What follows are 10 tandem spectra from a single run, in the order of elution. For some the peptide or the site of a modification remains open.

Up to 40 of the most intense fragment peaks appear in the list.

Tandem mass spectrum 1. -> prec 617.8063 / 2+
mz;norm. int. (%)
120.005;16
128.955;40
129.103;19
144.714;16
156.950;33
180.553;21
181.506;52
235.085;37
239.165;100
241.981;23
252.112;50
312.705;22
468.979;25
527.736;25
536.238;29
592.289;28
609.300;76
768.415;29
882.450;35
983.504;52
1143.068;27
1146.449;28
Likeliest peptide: NHTNHNQNKK [0.90]
Elemental formula: C49H79N21O17 | Calculated monoisotopic mass: 1233.5963 Da | Error: +1.4 ppm | Intensity explained: 42% | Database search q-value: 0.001 | Measured neutral mass: 1233.598 Da
Assigned peaks: 609.300 is p-NH3 2+ | 983.504 is y8 | 252.112 is b2 | 235.085 is b2-NH3 | 882.450 is y7 | 768.415 is y6 | 536.238 is b9-NH3 2+ | 129.103 is y1-H2O

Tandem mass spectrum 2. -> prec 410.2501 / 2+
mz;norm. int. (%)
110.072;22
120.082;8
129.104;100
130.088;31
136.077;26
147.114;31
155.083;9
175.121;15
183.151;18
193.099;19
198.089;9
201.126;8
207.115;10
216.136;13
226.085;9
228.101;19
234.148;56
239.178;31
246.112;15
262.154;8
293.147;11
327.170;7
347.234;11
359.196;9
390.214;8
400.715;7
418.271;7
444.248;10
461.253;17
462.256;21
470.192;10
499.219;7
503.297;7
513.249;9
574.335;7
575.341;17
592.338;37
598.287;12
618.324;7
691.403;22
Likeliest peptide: KVSSALSK [0.99]
Elemental formula: C35H66N10O12 | Calculated monoisotopic mass: 818.4862 Da | Error: -0.6 ppm | Intensity explained: 51% | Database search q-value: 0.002 | Measured neutral mass: 818.486 Da
Assigned peaks: 129.104 is y1-H2O | 234.148 is y2 | 592.338 is y6 | 130.088 is y1-NH3 | 147.114 is y1 | 691.403 is y7 | 228.101 is int(SSA-H2O) | 246.112 is int(SSA) | 216.136 is y2-H2O | 347.234 is y3 | 359.196 is int(SSAL) | 201.126 is y4-NH3 2+ | 418.271 is y4

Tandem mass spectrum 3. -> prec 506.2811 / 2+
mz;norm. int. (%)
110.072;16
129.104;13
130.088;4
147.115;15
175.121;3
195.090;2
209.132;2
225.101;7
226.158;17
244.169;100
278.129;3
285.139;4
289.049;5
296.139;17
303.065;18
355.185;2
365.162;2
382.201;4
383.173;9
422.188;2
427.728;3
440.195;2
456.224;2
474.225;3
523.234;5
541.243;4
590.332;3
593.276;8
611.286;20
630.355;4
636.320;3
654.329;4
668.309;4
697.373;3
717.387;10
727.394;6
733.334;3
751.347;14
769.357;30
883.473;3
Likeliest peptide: KPSVSPSPGR [0.55]
Measured neutral mass: 1010.548 Da
Assigned peaks: 226.158 is b2 | 382.201 is b8-NH3 2+ | 883.473 is y9 | 175.121 is y1 | 209.132 is b2-NH3

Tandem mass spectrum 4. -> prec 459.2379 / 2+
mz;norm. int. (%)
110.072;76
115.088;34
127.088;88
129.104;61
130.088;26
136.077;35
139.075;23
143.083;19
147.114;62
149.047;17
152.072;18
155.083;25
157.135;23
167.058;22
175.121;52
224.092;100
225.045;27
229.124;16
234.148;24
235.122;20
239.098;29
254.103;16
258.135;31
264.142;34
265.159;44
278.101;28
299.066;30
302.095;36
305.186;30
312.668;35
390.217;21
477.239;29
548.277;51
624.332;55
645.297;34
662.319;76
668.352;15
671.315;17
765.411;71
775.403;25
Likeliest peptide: AALNAGDASK [0.99]
Elemental formula: C37H64N12O15 | Calculated monoisotopic mass: 916.4614 Da | Error: -0.2 ppm | Intensity explained: 32% | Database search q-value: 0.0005 | Measured neutral mass: 916.461 Da
Assigned peaks: 662.319 is y7 | 147.114 is y1 | 129.104 is y1-H2O | 548.277 is y6 | 115.088 is a2 | 645.297 is y7-NH3 | 305.186 is y3 | 477.239 is y5 | 130.088 is y1-NH3 | 775.403 is y8 | 234.148 is y2 | 143.083 is b2

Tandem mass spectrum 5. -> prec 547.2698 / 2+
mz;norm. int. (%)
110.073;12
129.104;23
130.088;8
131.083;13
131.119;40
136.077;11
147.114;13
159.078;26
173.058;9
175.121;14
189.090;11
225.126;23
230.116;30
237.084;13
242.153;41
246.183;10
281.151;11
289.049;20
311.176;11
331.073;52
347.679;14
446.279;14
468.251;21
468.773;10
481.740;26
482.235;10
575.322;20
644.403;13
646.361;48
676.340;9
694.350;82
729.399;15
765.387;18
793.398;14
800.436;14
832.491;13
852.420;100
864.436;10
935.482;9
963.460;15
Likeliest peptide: SAAAM[Oxidation]AEIASR [0.99]
Elemental formula: C43H76N14O17S | Calculated monoisotopic mass: 1092.5234 Da | Error: +1.5 ppm | Intensity explained: 26% | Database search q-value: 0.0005 | Measured neutral mass: 1092.525 Da
Assigned peaks: 646.361 is y6 | 230.116 is b3 | 159.078 is b2 | 575.322 is y5 | 729.399 is y7-CH4SO | 800.436 is y8-CH4SO | 793.398 is y7 | 175.121 is y1 | 446.279 is y4 | 131.083 is a2 | 864.436 is y8 | 935.482 is y9

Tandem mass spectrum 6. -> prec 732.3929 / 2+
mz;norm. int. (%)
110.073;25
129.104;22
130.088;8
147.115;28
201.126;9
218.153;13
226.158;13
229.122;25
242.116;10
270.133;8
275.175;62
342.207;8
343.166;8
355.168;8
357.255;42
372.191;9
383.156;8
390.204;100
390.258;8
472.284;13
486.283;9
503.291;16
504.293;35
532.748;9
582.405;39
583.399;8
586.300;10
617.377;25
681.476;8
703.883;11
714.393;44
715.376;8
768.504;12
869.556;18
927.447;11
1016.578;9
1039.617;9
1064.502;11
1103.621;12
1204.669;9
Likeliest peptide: ASTTSM[Oxidation]TSVPKPLK [0.99]
Elemental formula: C62H110N16O22S | Calculated monoisotopic mass: 1462.7701 Da | Error: +0.8 ppm | Intensity explained: 30% | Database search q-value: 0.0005 | Measured neutral mass: 1462.771 Da
Assigned peaks: 357.255 is y3 | 582.405 is y5 | 147.115 is y1 | 129.104 is y1-H2O | 869.556 is y8 | 1103.621 is y10 | 768.504 is y7 | 242.116 is b3-H2O | 1016.578 is y9 | 1204.669 is y11 | 130.088 is y1-NH3 | 343.166 is b4-H2O | 681.476 is y6

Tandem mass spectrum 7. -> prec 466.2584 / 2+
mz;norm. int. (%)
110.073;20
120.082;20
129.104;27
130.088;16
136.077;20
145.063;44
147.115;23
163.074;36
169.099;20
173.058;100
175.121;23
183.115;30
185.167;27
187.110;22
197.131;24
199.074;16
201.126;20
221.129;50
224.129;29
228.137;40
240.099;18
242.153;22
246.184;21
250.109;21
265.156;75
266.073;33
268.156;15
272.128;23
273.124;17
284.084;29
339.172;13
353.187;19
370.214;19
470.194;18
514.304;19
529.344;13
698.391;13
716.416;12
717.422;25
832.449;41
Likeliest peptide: VDGDSLVVK [0.99]
Elemental formula: C40H70N10O15 | Calculated monoisotopic mass: 930.5022 Da | Error: +0.0 ppm | Intensity explained: 18% | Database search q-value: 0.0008 | Measured neutral mass: 930.502 Da
Assigned peaks: 832.449 is y8 | 129.104 is y1-H2O | 717.422 is y7 | 272.128 is b3 | 147.115 is y1 | 187.110 is a2 | 246.184 is y2 | 130.088 is y1-NH3

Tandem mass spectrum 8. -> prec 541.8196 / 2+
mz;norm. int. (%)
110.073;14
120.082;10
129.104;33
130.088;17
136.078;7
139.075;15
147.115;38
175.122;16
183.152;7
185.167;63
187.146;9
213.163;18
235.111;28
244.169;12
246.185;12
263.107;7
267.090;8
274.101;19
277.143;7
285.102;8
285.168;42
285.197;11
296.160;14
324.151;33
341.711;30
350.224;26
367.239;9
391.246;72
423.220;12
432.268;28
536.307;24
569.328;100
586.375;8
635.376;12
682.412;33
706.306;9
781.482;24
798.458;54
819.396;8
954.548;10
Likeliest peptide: KGVPDVVAAAR [0.90]
Elemental formula: C47H83N15O14 | Calculated monoisotopic mass: 1081.6244 Da | Error: +0.2 ppm | Intensity explained: 11% | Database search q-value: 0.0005 | Measured neutral mass: 1081.625 Da
Assigned peaks: 798.458 is y8 | 175.122 is y1 | 285.197 is b3 | 954.548 is y10 | 586.375 is y6

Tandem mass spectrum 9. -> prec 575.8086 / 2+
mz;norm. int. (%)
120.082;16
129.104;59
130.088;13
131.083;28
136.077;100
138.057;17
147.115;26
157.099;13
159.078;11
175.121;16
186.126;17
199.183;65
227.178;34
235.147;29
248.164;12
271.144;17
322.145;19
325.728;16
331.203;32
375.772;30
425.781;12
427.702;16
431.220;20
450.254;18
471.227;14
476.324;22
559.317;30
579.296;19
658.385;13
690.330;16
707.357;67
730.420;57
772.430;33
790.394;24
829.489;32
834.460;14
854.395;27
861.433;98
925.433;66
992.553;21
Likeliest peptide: SAYVNQEVLK [0.90]
Elemental formula: C51H83N13O17 | Calculated monoisotopic mass: 1149.6030 Da | Error: -0.3 ppm | Intensity explained: 32% | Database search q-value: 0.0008 | Measured neutral mass: 1149.603 Da
Assigned peaks: 136.077 is Y immonium | 129.104 is y1-H2O | 730.420 is y6 | 829.489 is y7 | 131.083 is a2 | 147.115 is y1 | 992.553 is y8 | 322.145 is b3 | 471.227 is int(VNQE) | 130.088 is y1-NH3 | 159.078 is b2

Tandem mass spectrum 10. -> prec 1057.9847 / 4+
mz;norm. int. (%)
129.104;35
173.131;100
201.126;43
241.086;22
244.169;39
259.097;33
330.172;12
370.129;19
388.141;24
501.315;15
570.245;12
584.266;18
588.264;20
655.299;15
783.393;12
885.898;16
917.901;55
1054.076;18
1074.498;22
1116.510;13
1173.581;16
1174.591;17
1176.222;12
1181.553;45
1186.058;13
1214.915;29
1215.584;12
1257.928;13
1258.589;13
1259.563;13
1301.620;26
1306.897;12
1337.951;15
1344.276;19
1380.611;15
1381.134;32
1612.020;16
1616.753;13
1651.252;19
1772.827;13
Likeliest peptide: TVEEEVPVEEEAKPEKSEDDVEDEDAKVEEAEDEKPK [0.60]
Measured neutral mass: 4227.910 Da
Assigned peaks: 173.131 is a2 | 1181.553 is y31 3+ | 201.126 is b2 | 244.169 is y2 | 129.104 is y1-H2O | 388.141 is int(EEE) | 1074.498 is y9 | 588.264 is b5 | 370.129 is int(EEE-H2O) | 584.266 is int(PVEEE) | 1174.591 is y10 isotope | 1173.581 is y10 | 655.299 is int(PVEEEA) | 501.315 is y4 | 1380.611 is y24 2+ | 1258.589 is y22-H2O 2+ | 570.245 is b5-H2O | 330.172 is b3

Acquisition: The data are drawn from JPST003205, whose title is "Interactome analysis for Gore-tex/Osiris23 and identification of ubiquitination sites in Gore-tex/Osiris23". Material from Drosophila melanogaster was analysed. The study asks how the ER protein Gore-tex/Osiris23 (Gox) drives nanopore formation in Drosophila olfactory hair cuticle through ER-phagy and endocytosis. Affinity purification mass spectrometry of tagged Gox expressed in S2 cells was used to find interacting proteins, and a PTM analysis mapped Gox ubiquitination sites. S2 cells transfected with HA- or Flag-tagged Gox; RIPA lysis; immunoprecipitation with antibody magnetic beads; digestion; nanoLC C18 with LTQ-Orbitrap Velos Pro (CID, experiment 1) or Orbitrap Eclipse with Aurora column (HCD, experiments 2-3), data-dependent. The sample: strain: Schneider 2 (S2) cells; material: cultured cells; medium: Sf-900II serum-free medium. The digestion used trypsin.